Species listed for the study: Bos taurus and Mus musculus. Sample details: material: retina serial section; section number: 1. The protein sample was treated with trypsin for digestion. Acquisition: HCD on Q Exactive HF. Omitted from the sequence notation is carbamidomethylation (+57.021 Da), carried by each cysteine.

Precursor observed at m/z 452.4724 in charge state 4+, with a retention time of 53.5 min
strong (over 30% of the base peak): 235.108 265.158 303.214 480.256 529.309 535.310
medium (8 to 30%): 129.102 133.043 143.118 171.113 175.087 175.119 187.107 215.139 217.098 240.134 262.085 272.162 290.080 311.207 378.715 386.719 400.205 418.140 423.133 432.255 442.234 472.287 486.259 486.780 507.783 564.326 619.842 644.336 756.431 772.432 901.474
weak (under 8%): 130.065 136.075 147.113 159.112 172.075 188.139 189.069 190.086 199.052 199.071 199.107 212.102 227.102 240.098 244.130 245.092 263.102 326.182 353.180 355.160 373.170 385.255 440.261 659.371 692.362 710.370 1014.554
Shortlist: {"DFCEQLLEKDPEKR": "99%"}
Chemical formula: C77H123N21O27S; Calculated monoisotopic mass: 1805.8618 Da; Mass error: -0.7 ppm; Matched intensity: 58%; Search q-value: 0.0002; Measured neutral mass: 1805.860 Da; Stretches of unproven order: D1-F2, E4-Q5
Annotated peaks: 133.043: imm(C(cam)), 175.119: y1, 199.107: int. PE-CO, 227.102: int. PE, 235.108: a2, 244.130: int. KD, 245.092: b2-H2O, 262.085: int. CE-CO, 263.102: b2, 265.158: y4(2+), 290.080: int. CE, 303.214: y2, 355.160: int. EKD-H2O, 373.170: int. EKD, 386.719: y6(2+), 418.140: int. CEQ, 423.133: b3, 432.255: y3, 442.234: y7-H2O(2+), 486.259: int. LEKD, 507.783: y8(2+), 529.309: y4, 564.326: y9(2+), 619.842: y10-NH3(2+), 644.336: y5, 772.432: y6, 901.474: y7, 1014.554: y8